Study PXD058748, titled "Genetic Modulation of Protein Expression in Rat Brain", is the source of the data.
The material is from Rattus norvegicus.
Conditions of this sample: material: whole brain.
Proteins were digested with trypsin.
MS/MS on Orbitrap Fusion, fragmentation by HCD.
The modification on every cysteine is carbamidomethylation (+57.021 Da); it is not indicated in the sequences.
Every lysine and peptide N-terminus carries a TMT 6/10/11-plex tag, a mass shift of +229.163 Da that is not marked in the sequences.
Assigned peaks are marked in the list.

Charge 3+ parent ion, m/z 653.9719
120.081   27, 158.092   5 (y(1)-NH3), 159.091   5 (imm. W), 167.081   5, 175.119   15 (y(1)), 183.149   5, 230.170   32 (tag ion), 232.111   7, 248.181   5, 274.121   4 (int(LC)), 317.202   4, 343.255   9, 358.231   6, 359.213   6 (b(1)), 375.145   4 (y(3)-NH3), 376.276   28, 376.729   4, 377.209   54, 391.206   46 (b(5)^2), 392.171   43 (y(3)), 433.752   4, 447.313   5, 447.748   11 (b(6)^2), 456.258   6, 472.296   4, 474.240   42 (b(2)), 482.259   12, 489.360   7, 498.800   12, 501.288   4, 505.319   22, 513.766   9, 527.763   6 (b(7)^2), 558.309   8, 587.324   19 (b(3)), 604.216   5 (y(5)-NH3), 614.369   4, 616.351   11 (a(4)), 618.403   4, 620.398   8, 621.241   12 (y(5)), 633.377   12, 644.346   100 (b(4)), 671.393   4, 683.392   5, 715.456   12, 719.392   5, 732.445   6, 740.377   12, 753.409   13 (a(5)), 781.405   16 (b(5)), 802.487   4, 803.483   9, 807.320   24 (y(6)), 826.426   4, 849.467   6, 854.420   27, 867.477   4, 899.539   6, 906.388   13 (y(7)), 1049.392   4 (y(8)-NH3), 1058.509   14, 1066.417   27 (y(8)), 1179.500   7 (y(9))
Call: EDLGHLCVWNDGCR, probability 0.99
Modifications: only the fixed ones | Chemical formula: C79[13C]4H127N24[15N]O26S2 | Mass error: +0.4 ppm | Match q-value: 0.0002 | Precursor neutral mass: 1958.894 Da | Order not shown by the fragments: N10-D11, G12-C13